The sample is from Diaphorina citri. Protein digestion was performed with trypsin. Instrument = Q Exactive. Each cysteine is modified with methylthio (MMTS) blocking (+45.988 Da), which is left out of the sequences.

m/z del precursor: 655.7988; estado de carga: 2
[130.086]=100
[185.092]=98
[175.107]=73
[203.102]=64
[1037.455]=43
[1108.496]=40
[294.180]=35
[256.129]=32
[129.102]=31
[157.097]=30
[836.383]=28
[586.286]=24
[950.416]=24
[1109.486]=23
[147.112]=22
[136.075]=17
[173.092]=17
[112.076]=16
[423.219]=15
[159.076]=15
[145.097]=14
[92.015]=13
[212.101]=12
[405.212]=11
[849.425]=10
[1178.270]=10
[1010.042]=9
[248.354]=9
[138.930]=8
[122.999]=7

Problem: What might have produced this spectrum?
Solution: TTASNSYYEFK
Probability correct: 0.99
Close rivals: -

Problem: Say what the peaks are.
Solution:
| m/z | ion |
|---|---|
| 147.112 | y1 +K |
| 294.180 | y2 +F |
| 423.219 | y3 +E |
| 586.286 | y4 +Y |
| 836.383 | y6 +SY |
| 950.416 | y7 +N |
| 1037.455 | y8 +S |
| 1108.496 | y9 +A |
| 203.102 | b2 +TT |
| 129.102 | y1-18 |
| 130.086 | y1-17 |
| 405.212 | y3-18 |
| 185.092 | b2-18 |
| 256.129 | b3-18 |
| 175.107 | a2 |
| 145.097 | int TA-28 |
| 159.076 | int AS |
| 173.092 | int TA |
| 136.075 | Y immonium |

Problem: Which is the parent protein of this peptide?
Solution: L-dopachrome tautomerase yellow-f2-like (LOC103507908, A0A1S3CYU3), residues 290 to 300; the same sequence is also encoded elsewhere (other genes: 2).

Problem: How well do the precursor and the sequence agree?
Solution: The computed m/z is 655.7986; the error is therefore +0.3 ppm.